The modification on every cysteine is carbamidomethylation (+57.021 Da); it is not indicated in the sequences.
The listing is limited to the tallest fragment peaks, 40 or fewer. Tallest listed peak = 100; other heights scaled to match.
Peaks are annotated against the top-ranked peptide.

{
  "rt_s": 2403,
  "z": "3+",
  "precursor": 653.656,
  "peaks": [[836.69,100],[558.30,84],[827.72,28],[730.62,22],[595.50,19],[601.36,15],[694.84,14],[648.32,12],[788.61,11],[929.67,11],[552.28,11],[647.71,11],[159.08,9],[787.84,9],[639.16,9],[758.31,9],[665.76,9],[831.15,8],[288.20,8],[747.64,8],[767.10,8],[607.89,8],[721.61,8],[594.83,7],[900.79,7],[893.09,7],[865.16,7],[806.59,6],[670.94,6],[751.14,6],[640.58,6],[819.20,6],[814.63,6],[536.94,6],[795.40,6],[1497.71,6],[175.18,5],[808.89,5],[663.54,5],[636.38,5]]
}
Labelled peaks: {"159.08": "b2+", "175.18": "y1+", "288.20": "b3+", "536.94": "y9++", "558.30": "y14+++", "647.71": "precursor-H2O+++", "665.76": "y11++", "721.61": "y12-H2O++", "730.62": "y12++", "758.31": "b7+ or b14++", "787.84": "y13++", "827.72": "y14-H2O++", "836.69": "y14++", "893.09": "b16++", "900.79": "y15++", "929.67": "y16++", "1497.71": "b14-H2O+"}
Candidate: TGEPDEEEGTLRNSIRR, secure, 99%
PTMs: none; Calculated mass: 1957.9453 Da; Explained intensity: 64%; Cleavages seen: 8 of 16; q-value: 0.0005; Protein: FXYD domain-containing ion transport regulator (LOC110090913, A0A6J0VC83); Residues: 73-89; Taxon: Pogona vitticeps; Residues the ladder does not order: G9-R16

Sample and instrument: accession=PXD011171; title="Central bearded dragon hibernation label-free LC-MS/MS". The biological material was derived from Pogona vitticeps. The digest was prepared with trypsin. Note that the instrument was Orbitrap Fusion Lumos. Fragment tolerance: 0.5 m/z.